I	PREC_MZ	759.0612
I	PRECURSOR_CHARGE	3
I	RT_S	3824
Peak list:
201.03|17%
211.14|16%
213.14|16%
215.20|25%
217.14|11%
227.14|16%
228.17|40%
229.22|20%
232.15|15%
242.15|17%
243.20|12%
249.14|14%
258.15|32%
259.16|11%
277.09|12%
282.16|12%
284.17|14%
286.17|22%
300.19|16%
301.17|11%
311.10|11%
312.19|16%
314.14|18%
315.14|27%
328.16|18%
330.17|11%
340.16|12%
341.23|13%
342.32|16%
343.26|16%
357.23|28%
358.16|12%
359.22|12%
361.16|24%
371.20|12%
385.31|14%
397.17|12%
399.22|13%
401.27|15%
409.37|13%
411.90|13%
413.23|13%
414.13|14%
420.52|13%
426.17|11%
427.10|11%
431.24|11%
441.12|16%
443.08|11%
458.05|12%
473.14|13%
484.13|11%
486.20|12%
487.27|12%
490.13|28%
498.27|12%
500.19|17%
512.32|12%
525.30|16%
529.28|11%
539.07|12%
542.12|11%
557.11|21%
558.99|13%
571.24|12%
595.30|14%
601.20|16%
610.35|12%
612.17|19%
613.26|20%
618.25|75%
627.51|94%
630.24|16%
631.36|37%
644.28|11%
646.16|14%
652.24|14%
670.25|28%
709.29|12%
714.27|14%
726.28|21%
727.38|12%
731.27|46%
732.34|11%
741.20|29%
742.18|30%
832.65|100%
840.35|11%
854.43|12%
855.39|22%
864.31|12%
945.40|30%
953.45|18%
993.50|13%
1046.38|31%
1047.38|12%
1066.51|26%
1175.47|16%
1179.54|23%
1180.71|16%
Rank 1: VQESLISTLEETLTIQEEGR, probability 0.99
Mods: none
Elemental formula: C96H163N25O38
Precursor error: +1.2 ppm
Intensity explained: 30%
Source protein: Uncharacterized protein YaaN (yaaN, P37535)
Position in protein: 340-359
Protein's organism: Bacillus subtilis
Neutral mass: 2274.162 Da
Stretches of unproven order: V1-Q2, S4-L5, S7-T8, L9-E10, G19-R20
Identified fragments: 228.17 is b2+ | 232.15 is y2+ | 357.23 is b3+ | 361.16 is y3+ | 473.14 is y4-NH3+ or y8++ | 490.13 is y4+ | 557.11 is b5+ | 618.25 is y5+ | 670.25 is b6+ | 709.29 is y12++ | 731.27 is y6+ | 732.34 is y6+ 13C | 832.65 is y7+ | 840.35 is b8-H2O+ | 945.40 is y8+ | 953.45 is b9-H2O+ | 1046.38 is y9+ | 1047.38 is y9+ 13C | 1175.47 is y10+

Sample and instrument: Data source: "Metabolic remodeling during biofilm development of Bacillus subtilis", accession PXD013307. The sample was taken from Bacillus subtilis subsp. subtilis NCIB 3610 = ATCC 6051 = DSM 10. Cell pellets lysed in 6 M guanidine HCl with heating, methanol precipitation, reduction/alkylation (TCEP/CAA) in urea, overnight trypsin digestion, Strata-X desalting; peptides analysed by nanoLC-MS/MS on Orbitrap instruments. Conditions of this sample: strain: NCIB 3610; material: pellicle biofilm cells; time: 28 h. Enzyme: trypsin. The fragmentation method was HCD. Expect fragment mass errors of up to 0.5 m/z.